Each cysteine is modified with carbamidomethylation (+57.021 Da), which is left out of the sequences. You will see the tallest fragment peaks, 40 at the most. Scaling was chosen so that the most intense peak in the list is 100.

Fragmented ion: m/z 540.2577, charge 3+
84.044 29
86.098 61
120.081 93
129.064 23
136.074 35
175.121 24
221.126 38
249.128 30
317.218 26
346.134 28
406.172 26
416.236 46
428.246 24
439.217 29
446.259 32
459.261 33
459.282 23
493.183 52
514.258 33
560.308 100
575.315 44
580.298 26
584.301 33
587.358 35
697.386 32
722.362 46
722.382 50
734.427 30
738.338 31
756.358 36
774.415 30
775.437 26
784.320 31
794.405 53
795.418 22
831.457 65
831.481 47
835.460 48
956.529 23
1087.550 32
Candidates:
- FTDEYQLFEELGK (prob. 99%)
Molecular formula: C75H107N15O25
Calculated mass: 1617.7563 Da
Precursor error: -3.1 ppm
Share of listed intensity explained: 38%
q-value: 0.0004
From protein: Calcium/calmodulin-dependent protein kinase type II subunit delta (CAMK2D, Q13557)
Location: 10-22
Protein's organism: Homo sapiens
Precursor neutral mass: 1617.751 Da
Order taken from the database: F1-E4, Y5-Q6, L11-K13
Annotated peaks: imm(E-H2O) at 84.044, imm(L/I) at 86.098, imm(F) at 120.081, imm(Y) at 136.074, a2 at 221.126, y3 at 317.218, b3-H2O at 346.134, y4-H2O at 428.246, y4 at 446.259, b4 at 493.183, y5 at 575.315, y6 at 722.362, b6 at 784.320, y7 at 835.460

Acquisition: The sample was prepared from Homo sapiens. Proteolysis: trypsin. The spectra were recorded on TripleTOF 5600.